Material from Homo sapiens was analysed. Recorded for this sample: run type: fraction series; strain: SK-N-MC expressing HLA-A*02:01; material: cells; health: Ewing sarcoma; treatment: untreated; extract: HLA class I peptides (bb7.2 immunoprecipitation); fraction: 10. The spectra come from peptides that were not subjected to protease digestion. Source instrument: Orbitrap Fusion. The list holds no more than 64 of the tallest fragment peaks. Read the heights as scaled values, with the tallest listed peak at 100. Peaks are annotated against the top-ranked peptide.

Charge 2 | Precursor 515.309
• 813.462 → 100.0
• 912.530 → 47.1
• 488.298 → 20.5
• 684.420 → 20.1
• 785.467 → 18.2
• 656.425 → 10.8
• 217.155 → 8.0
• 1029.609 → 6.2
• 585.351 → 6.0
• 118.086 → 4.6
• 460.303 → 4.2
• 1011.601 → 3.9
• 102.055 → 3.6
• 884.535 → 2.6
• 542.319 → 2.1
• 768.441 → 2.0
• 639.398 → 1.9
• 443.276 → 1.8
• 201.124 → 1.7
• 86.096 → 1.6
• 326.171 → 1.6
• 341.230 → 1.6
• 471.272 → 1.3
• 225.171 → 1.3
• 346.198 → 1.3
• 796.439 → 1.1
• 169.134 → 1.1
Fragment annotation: b7 813.46; b8 912.53; b4 488.30; b6 684.42; a7 785.47; a6 656.43; y2 217.16; precursor 1029.61; b5 585.35; y1 118.09; a4 460.30; imm E 102.06; a8 884.54; y5 542.32; imm L/I 86.10; int(PVE) 326.17; b3 341.23; b4-NH3 471.27; y3 346.20; b7-NH3 796.44
Interpretation: RLAFPVEVV
Assignment confidence: 0.99
Stretches of unproven order: R1-A3